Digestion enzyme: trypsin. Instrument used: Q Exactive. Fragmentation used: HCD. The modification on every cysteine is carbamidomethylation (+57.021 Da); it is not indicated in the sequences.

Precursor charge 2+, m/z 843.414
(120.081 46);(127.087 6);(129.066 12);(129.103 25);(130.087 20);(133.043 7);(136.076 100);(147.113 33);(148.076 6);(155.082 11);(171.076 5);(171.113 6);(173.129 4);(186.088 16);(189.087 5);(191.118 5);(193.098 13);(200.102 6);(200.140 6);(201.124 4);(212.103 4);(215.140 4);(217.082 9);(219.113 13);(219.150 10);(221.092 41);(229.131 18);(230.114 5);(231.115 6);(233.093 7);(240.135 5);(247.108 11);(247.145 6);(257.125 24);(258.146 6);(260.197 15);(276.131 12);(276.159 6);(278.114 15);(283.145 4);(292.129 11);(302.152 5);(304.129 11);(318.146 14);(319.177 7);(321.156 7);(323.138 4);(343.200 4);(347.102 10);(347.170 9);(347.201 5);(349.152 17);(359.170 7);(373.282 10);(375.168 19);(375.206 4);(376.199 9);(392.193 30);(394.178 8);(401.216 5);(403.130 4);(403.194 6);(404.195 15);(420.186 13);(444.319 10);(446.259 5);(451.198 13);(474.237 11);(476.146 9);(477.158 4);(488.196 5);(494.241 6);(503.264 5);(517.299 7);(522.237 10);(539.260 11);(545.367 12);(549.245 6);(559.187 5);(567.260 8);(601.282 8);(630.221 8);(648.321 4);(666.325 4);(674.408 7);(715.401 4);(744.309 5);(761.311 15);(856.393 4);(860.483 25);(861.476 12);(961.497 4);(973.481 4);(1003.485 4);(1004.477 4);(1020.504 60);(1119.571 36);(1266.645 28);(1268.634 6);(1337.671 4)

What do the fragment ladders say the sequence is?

From precursor m/z 843.414 and charge 2+, the neutral mass comes to 1684.813 Da.

y ladder (C-terminus first), start = water + proton (19.018):
y1 147.113: +128.095 = K
y2 260.197: +113.084 = L/I
y3 373.282: +113.085 = L/I
y4 444.319: +71.037 = A
y5 545.367: +101.048 = T
y6 674.408: +129.041 = E
y? 1020.504: +346.096 = a gap that could be C(+57.02) + W
y? 1119.571: +99.067 = V
y? 1266.645: +147.074 = F
y? 1337.671: +71.026 = A
Interval from the last y ion to the full peptide (MH+): 348.15 = a stretch of undetermined residues

The b-ion series, read from the N-terminus, with a start of 1.007 (one proton):
b2 221.092: +220.085 = a gap that could be G + Y
b3 292.129: +71.037 = A
b4 349.152: +57.023 = G
b5 420.186: +71.034 = A
b6 567.260: +147.074 = F
b7 666.325: +99.065 = V

Reading, N- to C-terminus: [gap 220.085]AGAFV[gap 346.096]ETALLK (unresolved stretches are given as masses). L is written for L/I.

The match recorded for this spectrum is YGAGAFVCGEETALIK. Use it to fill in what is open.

220.085: YG, 220.085 by calculation
346.096: C[Carbamidomethyl]GE, 346.095 by calculation
Its calculated mass is 1684.813 Da, and the precursor gives 1684.813.

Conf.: 0.99
Peak identities: 147.11 -> y1 +K, 260.20 -> y2 +I, 373.28 -> y3 +L, 444.32 -> y4 +A, 545.37 -> y5 +T, 674.41 -> y6 +E, 1020.50 -> y9 +CGE, 1119.57 -> y10 +V, 1266.65 -> y11 +F, 1337.67 -> y12 +A, 221.09 -> b2 +YG, 292.13 -> b3 +A, 349.15 -> b4 +G, 420.19 -> b5 +A, 567.26 -> b6 +F, 666.33 -> b7 +V, 129.10 -> y1-H2O, 130.09 -> y1-NH3, 1003.49 -> y9-NH3, 549.25 -> b6-H2O, 648.32 -> b7-H2O, 193.10 -> a2, 321.16 -> a4, 392.19 -> a5, 539.26 -> a6, 129.07 -> int(GA), 186.09 -> int(GAG), 191.12 -> int(AF-CO), 200.10 -> int(AGA), 219.11 -> int(AF), 219.15 -> int(FV-CO), 247.15 -> int(FV), 257.13 -> int(GAGA), 347.10 -> int(CGE), 347.17 -> int(AGAF), 375.21 -> int(GAFV), 476.15 -> int(CGEE), 120.08 -> imm. F, 133.04 -> imm. C(cam), 136.08 -> imm. Y